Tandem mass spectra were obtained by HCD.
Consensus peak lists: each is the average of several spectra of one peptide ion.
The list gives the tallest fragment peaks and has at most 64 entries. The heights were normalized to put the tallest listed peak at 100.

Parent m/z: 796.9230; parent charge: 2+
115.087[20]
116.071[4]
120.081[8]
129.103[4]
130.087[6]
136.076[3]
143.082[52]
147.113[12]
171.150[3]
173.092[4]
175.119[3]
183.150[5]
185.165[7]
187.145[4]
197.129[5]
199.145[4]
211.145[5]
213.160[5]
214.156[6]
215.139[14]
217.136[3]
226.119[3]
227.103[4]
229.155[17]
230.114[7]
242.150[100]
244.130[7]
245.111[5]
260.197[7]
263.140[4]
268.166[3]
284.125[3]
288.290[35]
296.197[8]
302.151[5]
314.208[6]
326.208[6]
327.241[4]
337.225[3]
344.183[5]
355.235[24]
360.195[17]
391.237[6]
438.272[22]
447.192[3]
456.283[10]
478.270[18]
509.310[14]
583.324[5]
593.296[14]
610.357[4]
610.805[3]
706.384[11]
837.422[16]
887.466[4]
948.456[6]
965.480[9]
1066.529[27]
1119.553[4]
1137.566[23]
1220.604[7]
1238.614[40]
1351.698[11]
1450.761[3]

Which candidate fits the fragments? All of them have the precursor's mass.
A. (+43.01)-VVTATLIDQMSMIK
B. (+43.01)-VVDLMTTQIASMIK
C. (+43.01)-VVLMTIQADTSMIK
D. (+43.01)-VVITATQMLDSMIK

The answer is D. Matches (b and y ions) = 9 for A, 8 for B, 10 for C and 18 for D.

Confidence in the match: 99%
Ions assigned:
242.150  b2
143.082  b1
1238.614  y11
1066.529  y9
355.235  b3
1137.566  y10
438.272  b4-H2O
115.087  a1
478.270  y4
837.422  y7
215.139  internal-IT
593.296  y5
509.310  b5-H2O
147.113  y1
706.384  y6
1351.698  y12
456.283  b4
965.480  y8
296.197  internal-VIT-H2O
1220.604  y11-H2O
260.197  y2
185.165  internal-VI-CO
230.114  internal-TQ
214.156  a2
314.208  internal-VIT
130.087  y1-NH3
948.456  y8-NH3
391.237  y3
197.129  internal-IT-H2O
213.160  internal-VI
1119.553  y10-H2O
327.241  a3
887.466  b8
129.103  y1-H2O
610.357  b6-H2O
173.092  internal-TA
187.145  internal-IT-CO
1450.761  y13
610.805  y11-H2O++
337.225  b3-H2O
447.192  internal-MLDS